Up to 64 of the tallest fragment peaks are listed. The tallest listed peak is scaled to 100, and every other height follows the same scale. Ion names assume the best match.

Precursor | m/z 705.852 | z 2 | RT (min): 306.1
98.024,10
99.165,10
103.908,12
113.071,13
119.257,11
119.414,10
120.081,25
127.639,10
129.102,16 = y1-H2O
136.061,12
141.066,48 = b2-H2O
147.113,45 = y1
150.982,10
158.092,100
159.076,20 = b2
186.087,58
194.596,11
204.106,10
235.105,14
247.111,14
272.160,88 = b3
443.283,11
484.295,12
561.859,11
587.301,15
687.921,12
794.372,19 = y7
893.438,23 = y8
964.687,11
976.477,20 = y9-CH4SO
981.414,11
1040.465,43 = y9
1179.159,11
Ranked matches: {"TGLVM(+15.99)VC(+57.02)GEITSK": "very high, 99%"}
Calculated monoisotopic mass: 1409.6894 Da
Explained intensity: 43%
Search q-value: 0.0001
Protein match: S-adenosylmethionine synthase (TRIADDRAFT_64181, B3S5D6)
Precursor neutral mass: 1409.689 Da
Residues whose order the peaks leave open: T1-G2, C7-S12

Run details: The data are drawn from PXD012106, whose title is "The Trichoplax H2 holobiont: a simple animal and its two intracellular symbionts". Organism(s): Trichoplax sp. H2. Conditions of this sample: material: whole animals. Proteolytic enzyme: trypsin. How were the spectra acquired? On Q Exactive, using HCD.